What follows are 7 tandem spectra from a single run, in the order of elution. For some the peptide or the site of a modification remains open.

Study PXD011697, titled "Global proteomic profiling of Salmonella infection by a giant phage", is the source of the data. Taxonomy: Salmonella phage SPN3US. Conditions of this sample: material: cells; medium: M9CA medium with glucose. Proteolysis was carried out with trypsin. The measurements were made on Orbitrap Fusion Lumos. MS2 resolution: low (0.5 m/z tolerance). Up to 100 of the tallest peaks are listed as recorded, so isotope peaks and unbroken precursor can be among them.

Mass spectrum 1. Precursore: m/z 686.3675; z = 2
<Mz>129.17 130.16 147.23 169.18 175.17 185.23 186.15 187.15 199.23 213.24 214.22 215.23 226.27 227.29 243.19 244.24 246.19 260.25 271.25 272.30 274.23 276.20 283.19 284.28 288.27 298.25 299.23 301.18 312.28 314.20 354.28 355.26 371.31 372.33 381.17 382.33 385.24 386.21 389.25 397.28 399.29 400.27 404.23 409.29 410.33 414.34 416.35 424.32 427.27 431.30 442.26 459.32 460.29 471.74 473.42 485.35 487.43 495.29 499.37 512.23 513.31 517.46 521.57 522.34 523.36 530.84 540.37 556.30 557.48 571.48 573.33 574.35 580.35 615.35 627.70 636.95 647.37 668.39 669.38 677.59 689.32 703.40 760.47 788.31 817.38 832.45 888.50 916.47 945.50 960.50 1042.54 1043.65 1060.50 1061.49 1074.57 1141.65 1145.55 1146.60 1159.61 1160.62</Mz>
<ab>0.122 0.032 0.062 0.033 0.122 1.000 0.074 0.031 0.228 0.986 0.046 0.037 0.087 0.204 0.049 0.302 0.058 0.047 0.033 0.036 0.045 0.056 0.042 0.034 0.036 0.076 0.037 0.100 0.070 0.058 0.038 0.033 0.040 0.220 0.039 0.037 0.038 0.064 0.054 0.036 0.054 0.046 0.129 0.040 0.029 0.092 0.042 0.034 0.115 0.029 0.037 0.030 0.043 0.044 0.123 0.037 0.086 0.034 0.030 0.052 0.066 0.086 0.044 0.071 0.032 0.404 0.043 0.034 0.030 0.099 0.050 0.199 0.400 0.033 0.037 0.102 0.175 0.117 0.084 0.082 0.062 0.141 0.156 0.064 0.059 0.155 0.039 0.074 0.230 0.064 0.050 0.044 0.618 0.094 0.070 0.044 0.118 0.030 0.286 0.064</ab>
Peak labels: y1 147.23, y2 244.24, y3 372.33, y4 487.43, y5 647.37, y6 760.47, y7 888.50, y8 945.50, y8++ 473.42, y9 1060.50, y9++ 530.84, y10 1159.61, y10++ 580.35, y11++ 636.95, b2 213.24, b3 312.28, b4 427.27, y1-H2O 129.17, y2-H2O 226.27, y2-NH3 227.29, y3-H2O 354.28, y9-H2O 1042.54, y10-H2O 1141.65, y10-H2O++ 571.48, b4-H2O 409.29, a2 185.23, a4 399.29, parent-H2O++ 677.59, y9 13C 1061.49, y10 13C 1160.62
Candidate peptides: {"VLVN(+0.98)GQLC(+57.02)DKPK": "confident"}
Intensity explained: 60%; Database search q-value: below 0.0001; Neutral mass: 1370.720 Da

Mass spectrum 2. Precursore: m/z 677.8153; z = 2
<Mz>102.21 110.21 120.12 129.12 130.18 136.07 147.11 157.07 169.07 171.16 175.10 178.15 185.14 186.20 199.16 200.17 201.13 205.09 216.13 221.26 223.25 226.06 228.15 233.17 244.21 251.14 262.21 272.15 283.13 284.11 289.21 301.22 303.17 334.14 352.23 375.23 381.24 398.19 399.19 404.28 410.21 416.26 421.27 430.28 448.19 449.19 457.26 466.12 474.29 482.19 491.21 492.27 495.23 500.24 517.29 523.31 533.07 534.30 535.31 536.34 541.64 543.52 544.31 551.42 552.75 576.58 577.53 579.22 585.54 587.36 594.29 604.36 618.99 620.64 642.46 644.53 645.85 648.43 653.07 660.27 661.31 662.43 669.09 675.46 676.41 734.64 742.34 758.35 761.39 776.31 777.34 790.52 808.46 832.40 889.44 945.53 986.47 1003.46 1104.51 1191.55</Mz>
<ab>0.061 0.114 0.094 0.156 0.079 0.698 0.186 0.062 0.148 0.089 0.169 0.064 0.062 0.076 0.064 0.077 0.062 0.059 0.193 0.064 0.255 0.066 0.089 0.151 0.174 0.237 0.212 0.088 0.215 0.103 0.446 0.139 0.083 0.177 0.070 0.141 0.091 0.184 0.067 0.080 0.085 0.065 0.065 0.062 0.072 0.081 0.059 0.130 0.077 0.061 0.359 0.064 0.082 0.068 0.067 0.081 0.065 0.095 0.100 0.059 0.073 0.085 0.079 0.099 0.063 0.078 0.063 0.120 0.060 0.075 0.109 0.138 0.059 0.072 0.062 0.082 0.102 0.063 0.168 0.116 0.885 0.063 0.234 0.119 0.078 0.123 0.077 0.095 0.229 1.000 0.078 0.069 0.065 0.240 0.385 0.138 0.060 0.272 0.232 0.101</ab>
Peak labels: y1 175.10, y2 289.21, y3 404.28, y4 491.21, y5 604.36, y6 661.31, y7 776.31, y8 889.44, y9 1003.46, y10 1104.51, y10++ 552.75, y11 1191.55, b2 251.14, b3 352.23, b4 466.12, b5 579.22, y1-H2O 157.07, y2-NH3 272.15, y7-H2O 758.35, y9-NH3 986.47, b2-H2O 233.17, b3-H2O 334.14, b4-H2O 448.19, b4-NH3 449.19, parent-H2O++ 669.09, y4 13C 492.27, y6 13C 662.43, y7 13C 777.34
Candidate peptides: {"YSTNLN(+0.98)GLSDNR": "confident"}
Intensity explained: 43%; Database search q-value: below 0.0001; Neutral mass: 1353.616 Da

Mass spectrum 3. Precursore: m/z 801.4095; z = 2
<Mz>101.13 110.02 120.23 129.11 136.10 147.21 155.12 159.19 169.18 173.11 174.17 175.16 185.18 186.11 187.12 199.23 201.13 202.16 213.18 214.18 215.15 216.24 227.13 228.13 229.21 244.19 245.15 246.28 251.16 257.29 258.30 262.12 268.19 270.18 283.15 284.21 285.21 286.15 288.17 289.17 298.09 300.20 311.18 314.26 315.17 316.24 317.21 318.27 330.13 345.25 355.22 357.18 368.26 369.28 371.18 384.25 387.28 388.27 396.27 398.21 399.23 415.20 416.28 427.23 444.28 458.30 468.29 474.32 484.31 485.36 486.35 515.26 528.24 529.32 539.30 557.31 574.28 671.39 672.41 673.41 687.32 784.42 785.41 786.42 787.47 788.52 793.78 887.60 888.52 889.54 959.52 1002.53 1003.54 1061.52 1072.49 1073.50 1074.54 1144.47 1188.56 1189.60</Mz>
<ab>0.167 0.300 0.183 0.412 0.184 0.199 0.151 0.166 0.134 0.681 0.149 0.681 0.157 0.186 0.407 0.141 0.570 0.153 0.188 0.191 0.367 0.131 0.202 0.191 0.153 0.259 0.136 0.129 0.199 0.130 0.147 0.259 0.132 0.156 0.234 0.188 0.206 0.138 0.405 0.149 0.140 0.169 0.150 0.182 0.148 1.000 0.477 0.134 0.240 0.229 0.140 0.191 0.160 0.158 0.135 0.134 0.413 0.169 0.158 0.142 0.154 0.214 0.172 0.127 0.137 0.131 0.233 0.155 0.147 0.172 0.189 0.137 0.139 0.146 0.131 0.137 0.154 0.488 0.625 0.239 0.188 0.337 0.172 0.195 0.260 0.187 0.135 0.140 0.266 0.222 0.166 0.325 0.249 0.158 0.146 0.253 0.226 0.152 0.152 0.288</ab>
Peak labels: y1 175.16, y3 387.28, y4 486.35, y6 671.39, y7 786.42, y8 887.60, y8++ 444.28, y10 1072.49, b2 201.13, b3 316.24, b4 415.20, y2-H2O 270.18, y4-H2O 468.29, b3-H2O 298.09, a2 173.11, y2 or a3 288.17
Candidate peptides: {"SLDVDANTN(+0.98)GQVVIR": "fairly confident", "SLDVDANTNGQ(+0.98)VVIR": "doubtful"}
Localization is not certain.
Intensity explained: 26%; Neutral mass: 1600.804 Da

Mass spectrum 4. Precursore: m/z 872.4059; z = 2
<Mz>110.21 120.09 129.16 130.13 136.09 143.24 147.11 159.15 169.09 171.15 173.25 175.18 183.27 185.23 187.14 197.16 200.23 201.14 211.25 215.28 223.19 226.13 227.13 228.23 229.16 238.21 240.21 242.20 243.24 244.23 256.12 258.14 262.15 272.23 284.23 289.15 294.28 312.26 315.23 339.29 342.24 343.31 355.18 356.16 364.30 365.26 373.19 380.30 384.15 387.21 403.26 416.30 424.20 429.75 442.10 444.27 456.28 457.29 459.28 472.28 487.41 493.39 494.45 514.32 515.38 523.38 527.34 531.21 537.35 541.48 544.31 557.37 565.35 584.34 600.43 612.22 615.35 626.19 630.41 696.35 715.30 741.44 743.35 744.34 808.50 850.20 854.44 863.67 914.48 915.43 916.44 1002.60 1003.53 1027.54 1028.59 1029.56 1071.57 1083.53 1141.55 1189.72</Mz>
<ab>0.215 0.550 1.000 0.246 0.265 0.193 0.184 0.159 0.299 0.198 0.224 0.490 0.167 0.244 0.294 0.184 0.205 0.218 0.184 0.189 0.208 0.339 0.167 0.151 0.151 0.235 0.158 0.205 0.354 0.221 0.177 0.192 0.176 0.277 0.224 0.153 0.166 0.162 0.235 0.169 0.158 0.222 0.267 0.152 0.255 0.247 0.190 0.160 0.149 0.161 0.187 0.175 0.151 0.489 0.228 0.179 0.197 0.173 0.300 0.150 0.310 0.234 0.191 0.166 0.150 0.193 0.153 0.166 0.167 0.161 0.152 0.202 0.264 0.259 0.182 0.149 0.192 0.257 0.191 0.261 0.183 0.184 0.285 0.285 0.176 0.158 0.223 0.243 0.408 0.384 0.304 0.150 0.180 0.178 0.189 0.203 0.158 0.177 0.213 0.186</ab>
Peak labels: y1 175.18, y2 272.23, y3 387.21, y5 557.37, y8 854.44, b2 258.14, b4 514.32, b5 615.35, b2-H2O 240.21, b7-H2O 741.44
Candidate peptides: {"QEQQTGSEPAEAVDPR selected as M+2": "tentative"}
Neutral mass: 1742.797 Da (M+2 peak)

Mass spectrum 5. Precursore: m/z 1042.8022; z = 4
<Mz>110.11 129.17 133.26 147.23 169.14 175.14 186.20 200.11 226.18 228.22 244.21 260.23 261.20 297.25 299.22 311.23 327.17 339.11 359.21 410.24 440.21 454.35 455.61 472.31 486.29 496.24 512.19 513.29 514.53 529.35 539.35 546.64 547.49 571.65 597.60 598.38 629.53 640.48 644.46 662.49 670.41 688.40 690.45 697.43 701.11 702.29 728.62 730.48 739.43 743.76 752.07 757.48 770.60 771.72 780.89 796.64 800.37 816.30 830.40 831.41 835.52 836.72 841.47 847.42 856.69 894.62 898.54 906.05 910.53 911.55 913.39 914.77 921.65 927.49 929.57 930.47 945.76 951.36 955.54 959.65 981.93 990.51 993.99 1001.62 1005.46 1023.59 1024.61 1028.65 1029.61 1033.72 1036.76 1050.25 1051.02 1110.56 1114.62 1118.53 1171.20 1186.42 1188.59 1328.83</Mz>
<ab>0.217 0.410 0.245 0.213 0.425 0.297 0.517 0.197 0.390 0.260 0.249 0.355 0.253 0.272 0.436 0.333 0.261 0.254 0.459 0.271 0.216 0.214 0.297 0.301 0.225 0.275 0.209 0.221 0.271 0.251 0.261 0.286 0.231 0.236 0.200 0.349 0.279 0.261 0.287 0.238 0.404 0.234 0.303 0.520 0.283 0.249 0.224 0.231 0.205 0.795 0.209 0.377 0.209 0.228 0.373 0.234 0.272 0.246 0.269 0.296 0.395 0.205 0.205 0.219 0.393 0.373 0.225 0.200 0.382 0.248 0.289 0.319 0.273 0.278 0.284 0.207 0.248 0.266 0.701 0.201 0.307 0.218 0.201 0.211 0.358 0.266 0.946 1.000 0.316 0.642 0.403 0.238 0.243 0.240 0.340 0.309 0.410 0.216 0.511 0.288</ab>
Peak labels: y1 147.23, y2 260.23, y3 359.21, y4 472.31, y9 1028.65, y10 1188.59, b6 598.38, b7 697.43, b8 796.64, b9 910.53, b10 1023.59, b11 1110.56, b19++ 981.93, b21++ 1114.62, b21+++ 743.76, b22++ 1171.20, y1-H2O 129.17, y4-H2O 454.35, b4-NH3 410.24, y7 or y15++ 830.40, y25+++ or y17++ 914.77, immonium H 110.11, b9 13C 911.55, y9 13C 1029.61
Candidate peptides: {"AAVK(+57.02)GNVVNLSLGFSHPVDHQLPAGITAEC(+57.02)PTQTEIVLK": "tentative", "(+57.02)-AAVKGNVVNLSLGFSHPVDHQLPAGITAEC(+57.02)PTQTEIVLK": "doubtful"}
Localization is not certain.
Neutral mass: 4167.180 Da

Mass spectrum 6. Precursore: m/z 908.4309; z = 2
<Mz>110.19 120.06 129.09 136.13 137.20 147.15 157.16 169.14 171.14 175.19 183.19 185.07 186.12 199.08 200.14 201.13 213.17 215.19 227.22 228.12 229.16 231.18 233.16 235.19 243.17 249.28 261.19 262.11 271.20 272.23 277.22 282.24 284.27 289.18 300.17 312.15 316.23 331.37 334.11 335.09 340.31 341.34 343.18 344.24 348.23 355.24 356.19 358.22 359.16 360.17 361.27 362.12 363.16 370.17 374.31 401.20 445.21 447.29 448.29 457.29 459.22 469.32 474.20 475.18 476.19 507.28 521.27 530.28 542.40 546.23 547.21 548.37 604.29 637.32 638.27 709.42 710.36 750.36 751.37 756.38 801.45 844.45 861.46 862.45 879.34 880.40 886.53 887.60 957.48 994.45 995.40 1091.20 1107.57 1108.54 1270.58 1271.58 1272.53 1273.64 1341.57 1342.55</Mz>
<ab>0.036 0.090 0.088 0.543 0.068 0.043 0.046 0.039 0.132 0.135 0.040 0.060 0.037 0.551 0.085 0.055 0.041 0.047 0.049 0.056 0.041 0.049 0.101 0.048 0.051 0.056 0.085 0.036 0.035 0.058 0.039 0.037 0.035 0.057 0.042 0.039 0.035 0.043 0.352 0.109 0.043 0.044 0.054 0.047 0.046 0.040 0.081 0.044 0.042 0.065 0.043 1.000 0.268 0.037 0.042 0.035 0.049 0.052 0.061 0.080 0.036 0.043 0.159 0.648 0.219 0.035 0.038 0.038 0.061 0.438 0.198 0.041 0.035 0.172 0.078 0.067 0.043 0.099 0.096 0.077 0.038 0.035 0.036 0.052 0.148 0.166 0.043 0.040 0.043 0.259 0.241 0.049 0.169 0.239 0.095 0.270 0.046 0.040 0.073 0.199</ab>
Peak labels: y1 175.19, y2 289.18, y3 360.17, y4 474.20, y5 637.32, y6 750.36, y7 879.34, y8 994.45, y9 1107.57, y10 1270.58, y11 1341.57, b2 199.08, b3 362.12, b4 475.18, b5 546.23, b6 709.42, b11 1342.55, y1-H2O 157.16, y2-H2O 271.20, y3-NH3 343.18, y7-H2O 861.46, y7-NH3 862.45, a2 171.14, a3 334.11, a4 447.29, b4-H2O or y4-NH3 457.29, immonium Y 136.13, b3 13C 363.16, b4 13C 476.19, b5 13C 547.21, y5 13C 638.27
Candidate peptides: {"(+26.02)-DGYIAYIDELYNANR": "fairly confident"}
Intensity explained: 61%; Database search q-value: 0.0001; Neutral mass: 1814.847 Da

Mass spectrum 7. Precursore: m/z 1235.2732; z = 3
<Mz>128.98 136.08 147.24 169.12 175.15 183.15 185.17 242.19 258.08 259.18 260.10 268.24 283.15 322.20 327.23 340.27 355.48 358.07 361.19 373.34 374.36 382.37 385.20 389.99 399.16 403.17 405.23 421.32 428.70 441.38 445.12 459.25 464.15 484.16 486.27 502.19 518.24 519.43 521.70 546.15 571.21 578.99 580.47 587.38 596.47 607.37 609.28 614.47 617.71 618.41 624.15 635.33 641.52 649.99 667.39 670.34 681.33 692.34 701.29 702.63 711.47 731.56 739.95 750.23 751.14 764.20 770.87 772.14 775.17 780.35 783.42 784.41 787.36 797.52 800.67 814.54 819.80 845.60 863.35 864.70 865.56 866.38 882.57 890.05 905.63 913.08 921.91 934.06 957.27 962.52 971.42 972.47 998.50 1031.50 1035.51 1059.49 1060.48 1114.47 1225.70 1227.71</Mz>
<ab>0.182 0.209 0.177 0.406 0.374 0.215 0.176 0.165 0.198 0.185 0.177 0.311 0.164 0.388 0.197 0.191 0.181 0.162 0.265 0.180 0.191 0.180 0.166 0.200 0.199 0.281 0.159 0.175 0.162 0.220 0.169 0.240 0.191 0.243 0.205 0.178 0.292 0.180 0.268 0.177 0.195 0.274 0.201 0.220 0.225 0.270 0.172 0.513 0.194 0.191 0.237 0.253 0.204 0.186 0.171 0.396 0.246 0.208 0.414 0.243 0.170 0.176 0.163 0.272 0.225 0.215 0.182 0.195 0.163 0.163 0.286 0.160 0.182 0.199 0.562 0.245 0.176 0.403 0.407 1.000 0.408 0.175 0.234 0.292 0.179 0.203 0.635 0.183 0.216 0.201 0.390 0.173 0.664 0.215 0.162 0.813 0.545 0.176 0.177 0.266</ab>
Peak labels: y1 175.15, y2 322.20, y3 459.25, y4 587.38, y5 701.29, y6 814.54, y8 998.50, b3 361.19, b5 635.33, b6 750.23, b7 863.35, b9 1059.49, b10++ 578.99, b11++ 614.47, b15++ 800.67, b16++ 864.70, b17++ 921.91, b18++ 971.42, a9 1031.50, immonium Y 136.08, b9 13C 1060.48
Candidate peptides: {"MQTHHDLPVPAVSEGELVAEGYDLDALLNQHFR selected as M+2": "confident"}
Intensity explained: 35%; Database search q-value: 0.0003; Neutral mass: 3702.798 Da (M+2 peak)